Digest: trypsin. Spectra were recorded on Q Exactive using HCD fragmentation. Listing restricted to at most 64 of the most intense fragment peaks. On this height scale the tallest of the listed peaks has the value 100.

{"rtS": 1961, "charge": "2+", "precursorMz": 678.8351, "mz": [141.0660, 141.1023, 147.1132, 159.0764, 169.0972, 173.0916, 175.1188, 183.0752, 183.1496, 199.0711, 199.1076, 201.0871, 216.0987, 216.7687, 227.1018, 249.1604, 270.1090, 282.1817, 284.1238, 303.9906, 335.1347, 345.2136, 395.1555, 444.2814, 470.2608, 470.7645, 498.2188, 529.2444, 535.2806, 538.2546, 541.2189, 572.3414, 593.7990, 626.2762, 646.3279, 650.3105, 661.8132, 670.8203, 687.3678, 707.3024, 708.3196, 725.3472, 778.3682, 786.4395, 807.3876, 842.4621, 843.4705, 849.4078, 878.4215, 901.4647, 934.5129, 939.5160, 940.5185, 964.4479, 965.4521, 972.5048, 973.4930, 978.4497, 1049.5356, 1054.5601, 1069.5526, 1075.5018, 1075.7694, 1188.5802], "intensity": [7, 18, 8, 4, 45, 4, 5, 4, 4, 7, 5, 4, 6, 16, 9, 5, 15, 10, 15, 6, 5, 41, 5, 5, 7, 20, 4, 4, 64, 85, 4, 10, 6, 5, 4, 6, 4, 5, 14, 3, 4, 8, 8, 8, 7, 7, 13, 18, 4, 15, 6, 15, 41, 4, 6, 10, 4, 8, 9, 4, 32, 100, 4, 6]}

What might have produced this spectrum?
ASEPADVDGAVPTK
Probability correct: 0.99

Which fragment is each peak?
b2-H2O (141.0660) | y1 (147.1132) | b2 (159.0764) | b3-H2O (270.1090) | int(PAD) (284.1238) | y3 (345.2136) | y4 (444.2814) | int(PADVD) (498.2188) | y11++ (535.2806) | y6 (572.3414) | y7 (687.3678) | y8 (786.4395) | y9 (901.4647) | y10 (972.5048) | y11 (1069.5526)

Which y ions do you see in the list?
y1, y3, y4, y6, y7, y8, y9, y10 and y11.

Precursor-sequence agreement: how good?
Theoretical m/z = 678.8357, thus error = -0.9 ppm.

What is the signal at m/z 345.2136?
That's y3 at m/z 345.2136, in other words the last 3 residues (PTK), charge 1+.

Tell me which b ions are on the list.
b2.